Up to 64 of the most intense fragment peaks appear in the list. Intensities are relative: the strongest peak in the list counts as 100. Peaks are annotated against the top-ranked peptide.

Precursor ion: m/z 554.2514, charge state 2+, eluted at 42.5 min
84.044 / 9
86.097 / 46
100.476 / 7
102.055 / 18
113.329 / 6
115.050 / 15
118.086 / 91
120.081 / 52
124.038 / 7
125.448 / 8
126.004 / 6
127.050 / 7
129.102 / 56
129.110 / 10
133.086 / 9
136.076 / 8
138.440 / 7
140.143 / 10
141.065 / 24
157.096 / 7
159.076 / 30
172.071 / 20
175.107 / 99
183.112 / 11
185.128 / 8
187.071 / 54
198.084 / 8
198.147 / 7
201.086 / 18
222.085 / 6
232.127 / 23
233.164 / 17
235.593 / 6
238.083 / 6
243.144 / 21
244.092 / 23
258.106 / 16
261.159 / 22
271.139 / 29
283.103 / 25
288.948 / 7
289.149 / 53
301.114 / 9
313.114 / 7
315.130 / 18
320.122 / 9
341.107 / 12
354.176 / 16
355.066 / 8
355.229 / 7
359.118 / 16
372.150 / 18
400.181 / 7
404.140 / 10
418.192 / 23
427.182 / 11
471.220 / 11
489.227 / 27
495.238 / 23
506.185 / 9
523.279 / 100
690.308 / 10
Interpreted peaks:
* 118.086 = y1 +V
* 175.107 = y2 +G
* 232.127 = y3 +G
* 289.149 = y4 +G
* 418.192 = y5 +E
* 489.227 = y6 +A
* 187.071 = b2 +GE
* 244.092 = b3 +G
* 359.118 = b4 +D
* 506.185 = b5 +F
* 690.308 = b7 +LA
* 157.096 = y2-H2O
* 271.139 = y4-H2O
* 400.181 = y5-H2O
* 471.220 = y6-H2O
* 341.107 = b4-H2O
* 159.076 = a2
* 115.050 = int. GG
* 172.071 = int. GGG
* 185.128 = int. LA
* 201.086 = int. AE
* 233.164 = int. FL-CO
* 258.106 = int. AEG
* 261.159 = int. FL
* 301.114 = int. EGGG
* 315.130 = int. AEGG
* 320.122 = int. GDF
* 84.044 = immonium E-H2O
* 86.097 = immonium L/I
* 102.055 = immonium E
* 120.081 = immonium F
Putative peptide: GEGDFLAEGGGV, probability 0.99
Elemental formula: C47H70N12O19
Calculated mass: 1106.4880 Da
Precursor error: +0.2 ppm
Matched intensity: 63%
Backbone bonds with an ion: 10 of 11
Protein: Fibrinogen alpha chain (FGA, P02671)
Residues: 23-34
Taxon: Homo sapiens
Observed mass: 1106.488 Da
Order taken from the database: G1-E2

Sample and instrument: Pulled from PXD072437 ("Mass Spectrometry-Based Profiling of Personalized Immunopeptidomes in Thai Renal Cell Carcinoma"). Biological source: Homo sapiens. Conditions of this sample: material: kidney tumour tissue; clinical group: renal cell carcinoma; extract: HLA class I immunopeptides (W6/32 immunoprecipitation); fraction: 3. No protease was used to prepare these peptides. Spectrometer: Q Exactive HF.